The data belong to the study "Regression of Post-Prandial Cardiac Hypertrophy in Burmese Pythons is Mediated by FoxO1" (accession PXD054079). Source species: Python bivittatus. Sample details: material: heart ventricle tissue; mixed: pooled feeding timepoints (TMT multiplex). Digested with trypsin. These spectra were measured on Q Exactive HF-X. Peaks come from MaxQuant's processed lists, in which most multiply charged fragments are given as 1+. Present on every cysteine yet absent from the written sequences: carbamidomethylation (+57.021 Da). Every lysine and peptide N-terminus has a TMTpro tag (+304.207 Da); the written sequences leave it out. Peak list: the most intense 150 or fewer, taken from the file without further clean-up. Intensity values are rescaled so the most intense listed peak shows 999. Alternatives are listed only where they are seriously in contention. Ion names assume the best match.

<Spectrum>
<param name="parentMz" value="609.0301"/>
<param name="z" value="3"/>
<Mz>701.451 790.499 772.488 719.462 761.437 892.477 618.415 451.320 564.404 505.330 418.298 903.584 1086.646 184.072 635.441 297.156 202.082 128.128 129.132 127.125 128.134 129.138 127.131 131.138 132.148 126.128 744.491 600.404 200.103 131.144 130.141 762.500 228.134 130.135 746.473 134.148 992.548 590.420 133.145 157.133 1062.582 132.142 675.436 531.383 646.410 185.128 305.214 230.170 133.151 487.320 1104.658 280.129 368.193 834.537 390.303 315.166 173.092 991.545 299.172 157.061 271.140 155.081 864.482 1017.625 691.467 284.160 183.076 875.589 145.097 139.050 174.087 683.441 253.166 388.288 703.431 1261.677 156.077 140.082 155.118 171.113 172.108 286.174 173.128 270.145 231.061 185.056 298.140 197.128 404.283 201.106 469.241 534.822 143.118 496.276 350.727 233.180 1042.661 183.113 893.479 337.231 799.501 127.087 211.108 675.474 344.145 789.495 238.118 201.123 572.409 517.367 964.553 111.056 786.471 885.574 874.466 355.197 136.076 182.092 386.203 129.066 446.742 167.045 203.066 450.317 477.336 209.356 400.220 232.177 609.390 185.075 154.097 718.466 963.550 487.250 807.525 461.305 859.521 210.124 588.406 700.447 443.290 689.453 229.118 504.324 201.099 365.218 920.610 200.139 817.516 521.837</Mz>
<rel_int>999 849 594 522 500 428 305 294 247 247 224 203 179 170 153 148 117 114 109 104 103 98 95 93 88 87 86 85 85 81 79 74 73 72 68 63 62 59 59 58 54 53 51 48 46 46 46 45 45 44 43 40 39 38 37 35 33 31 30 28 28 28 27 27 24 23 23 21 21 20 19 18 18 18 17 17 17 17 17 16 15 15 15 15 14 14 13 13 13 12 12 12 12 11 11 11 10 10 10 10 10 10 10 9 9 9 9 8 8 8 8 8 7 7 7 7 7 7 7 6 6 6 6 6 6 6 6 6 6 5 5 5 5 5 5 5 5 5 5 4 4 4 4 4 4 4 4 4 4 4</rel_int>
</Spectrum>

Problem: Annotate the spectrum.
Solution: 761.437 -> b4, 892.477 -> b5, 618.415 -> a3, 451.320 -> y1, 564.404 -> y2, 418.298 -> b1, 635.441 -> y3, 128.128 -> reporter, 129.132 -> reporter, 127.125 -> reporter, 128.134 -> reporter, 129.138 -> reporter, 127.131 -> reporter, 131.138 -> reporter, 132.148 -> reporter, 126.128 -> reporter, 131.144 -> reporter, 130.141 -> reporter, 130.135 -> reporter, 746.473 -> y4-NH3, 134.148 -> reporter, 133.145 -> reporter, 1062.582 -> b7, 132.142 -> reporter, 531.383 -> b2, 646.410 -> b3, 305.214 -> tag ion, 133.151 -> reporter, 834.537 -> y5, 390.303 -> a1, 991.545 -> b6, 299.172 -> VAQ internal, 271.140 -> AQA internal, 864.482 -> a5, 1261.677 -> b9, 893.479 -> b5+i, 344.145 -> IDD internal, 874.466 -> b5-H2O, 963.550 -> a6, 817.516 -> y5-NH3

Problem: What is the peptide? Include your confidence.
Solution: LIDDMVAQALK
Confidence: confident, 99%
Not ruled out: n/a

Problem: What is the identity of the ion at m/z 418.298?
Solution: m/z 418.298, ion b1, the first residue (L), charge 1+.

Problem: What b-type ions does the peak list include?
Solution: b1, b2, b3, b4, b5, b6, b7 and b9.

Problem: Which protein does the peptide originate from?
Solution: Isocitrate dehydrogenase [NADP] (IDH1, A0A9F2QTM8), residues 250 to 260.